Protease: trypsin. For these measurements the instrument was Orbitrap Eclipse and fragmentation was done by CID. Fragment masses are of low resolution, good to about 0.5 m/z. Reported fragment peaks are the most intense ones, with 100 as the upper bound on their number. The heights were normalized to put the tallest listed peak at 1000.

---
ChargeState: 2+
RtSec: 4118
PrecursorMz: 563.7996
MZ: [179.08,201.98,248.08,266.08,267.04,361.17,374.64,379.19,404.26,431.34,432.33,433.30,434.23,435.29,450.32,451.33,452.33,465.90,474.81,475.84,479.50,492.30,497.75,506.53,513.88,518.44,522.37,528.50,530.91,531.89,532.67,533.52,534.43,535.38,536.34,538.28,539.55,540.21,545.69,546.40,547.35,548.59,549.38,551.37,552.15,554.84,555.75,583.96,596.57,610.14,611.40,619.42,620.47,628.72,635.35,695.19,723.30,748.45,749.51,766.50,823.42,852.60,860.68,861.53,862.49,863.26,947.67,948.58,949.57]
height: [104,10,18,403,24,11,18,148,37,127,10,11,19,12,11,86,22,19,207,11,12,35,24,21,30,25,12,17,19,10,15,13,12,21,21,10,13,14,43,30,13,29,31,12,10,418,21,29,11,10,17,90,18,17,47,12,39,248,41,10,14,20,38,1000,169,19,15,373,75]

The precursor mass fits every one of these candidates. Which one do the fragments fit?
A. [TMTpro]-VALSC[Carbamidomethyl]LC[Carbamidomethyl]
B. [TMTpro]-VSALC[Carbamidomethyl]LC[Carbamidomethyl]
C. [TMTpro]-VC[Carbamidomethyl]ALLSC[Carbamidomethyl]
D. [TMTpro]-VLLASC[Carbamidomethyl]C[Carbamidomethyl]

(C)

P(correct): 98%
Annotated peaks: y1 (179.08), y2 (266.08), y3 (379.19), y4 (492.30), y6 (723.30), b1 (404.26), b3 (635.35), b4 (748.45), b5 (861.53), b6 (948.58), b2-H2O (546.40), a2 (536.34), prec-H2O++ (554.84), b2-H2O isotope (547.35), b4 isotope (749.51), b5 isotope (862.49), b6 isotope (949.57)